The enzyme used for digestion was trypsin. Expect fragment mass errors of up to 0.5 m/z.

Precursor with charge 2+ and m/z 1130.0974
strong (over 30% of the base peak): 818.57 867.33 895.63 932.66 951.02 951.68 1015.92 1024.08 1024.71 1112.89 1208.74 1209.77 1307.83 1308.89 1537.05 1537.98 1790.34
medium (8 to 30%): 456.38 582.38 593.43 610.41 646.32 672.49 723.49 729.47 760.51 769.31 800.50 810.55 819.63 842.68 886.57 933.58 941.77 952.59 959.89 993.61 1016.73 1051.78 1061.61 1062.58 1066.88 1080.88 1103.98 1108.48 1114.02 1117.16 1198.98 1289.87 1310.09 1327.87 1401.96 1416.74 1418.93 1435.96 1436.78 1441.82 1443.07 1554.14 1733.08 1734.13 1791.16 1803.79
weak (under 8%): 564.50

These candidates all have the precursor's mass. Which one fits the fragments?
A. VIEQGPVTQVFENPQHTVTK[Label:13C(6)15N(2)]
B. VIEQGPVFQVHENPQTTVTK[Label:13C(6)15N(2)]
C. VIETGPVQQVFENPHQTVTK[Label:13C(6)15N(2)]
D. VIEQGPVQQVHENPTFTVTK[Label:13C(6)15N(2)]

Option: A; peptide: VIEQGPVTQVFENPQHTVTK[Label:13C(6)15N(2)]. Matches (b and y ions) = 24 for A, 14 for B, 16 for C and 16 for D.

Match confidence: secure, 99%
Fragment annotation: 456.38 y4, 593.43 y5, 723.49 b7, 769.31 y13++, 800.50 y7-H2O, 818.57 y7, 819.63 y7 iso1, 867.33 y15++, 895.63 y16++, 932.66 y8, 933.58 y8 iso1, 952.59 b9, 959.89 y17++, 1024.08 y18++, 1051.78 b10, 1061.61 y9, 1062.58 y9 iso1, 1080.88 y19++, 1208.74 y10, 1209.77 y10 iso1, 1289.87 y11-H2O, 1307.83 y11, 1308.89 y11 iso1, 1327.87 b12, 1418.93 y12-NH3, 1435.96 y12, 1436.78 y12 iso1, 1441.82 b13, 1537.05 y13, 1537.98 y13 iso1, 1733.08 y15